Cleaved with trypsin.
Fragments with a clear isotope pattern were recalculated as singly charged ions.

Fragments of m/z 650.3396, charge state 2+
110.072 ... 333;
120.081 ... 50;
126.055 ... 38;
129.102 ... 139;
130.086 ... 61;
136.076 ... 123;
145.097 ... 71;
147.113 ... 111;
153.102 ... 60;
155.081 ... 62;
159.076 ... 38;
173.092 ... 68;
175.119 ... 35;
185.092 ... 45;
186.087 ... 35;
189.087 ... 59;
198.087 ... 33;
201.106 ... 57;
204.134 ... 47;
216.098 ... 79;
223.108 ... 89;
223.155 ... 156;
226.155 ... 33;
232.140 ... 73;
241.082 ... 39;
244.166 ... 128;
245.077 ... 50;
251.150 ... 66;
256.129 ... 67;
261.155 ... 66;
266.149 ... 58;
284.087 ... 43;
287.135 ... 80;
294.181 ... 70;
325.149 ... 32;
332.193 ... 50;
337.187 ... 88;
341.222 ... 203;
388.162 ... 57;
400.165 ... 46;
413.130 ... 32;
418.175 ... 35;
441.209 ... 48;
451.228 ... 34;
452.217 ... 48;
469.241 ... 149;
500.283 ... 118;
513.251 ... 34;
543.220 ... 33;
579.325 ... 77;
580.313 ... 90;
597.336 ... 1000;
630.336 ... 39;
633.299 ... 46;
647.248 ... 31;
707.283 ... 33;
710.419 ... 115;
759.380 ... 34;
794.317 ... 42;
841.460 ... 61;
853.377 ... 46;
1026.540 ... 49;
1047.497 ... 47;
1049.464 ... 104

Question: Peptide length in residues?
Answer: 14 residues in total.

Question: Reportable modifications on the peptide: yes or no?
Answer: None to report.

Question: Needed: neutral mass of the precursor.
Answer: 1298.665 Da [(m/z − 1.00728) × 2].

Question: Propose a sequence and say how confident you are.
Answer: ATTGGAMLPPAANK [near certain]

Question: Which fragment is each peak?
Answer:
y1: 147.113
y2: 261.155
y3: 332.193
y5: 500.283
y6: 597.336
y7: 710.419
y8: 841.460
y11: 1026.540
b2: 173.092
y1-H2O: 129.102
y1-NH3: 130.086
y6-NH3: 580.313
b2-H2O: 155.081
b3-H2O: 256.129
b6-H2O: 441.209
a2: 145.097
int. GGA: 186.087
int. TGG-H2O: 198.087
int. TGG: 216.098
int. PPA: 266.149
int. TGGA: 287.135
int. PPAA: 337.187
int. PPAAN: 451.228

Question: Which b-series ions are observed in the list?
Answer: b2.

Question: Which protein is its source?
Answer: SFRICE_012829 (SFRICE_012829, A0A2H1VC61, Spodoptera frugiperda), residues 128 to 141 (other genes whose proteins hold it: 1).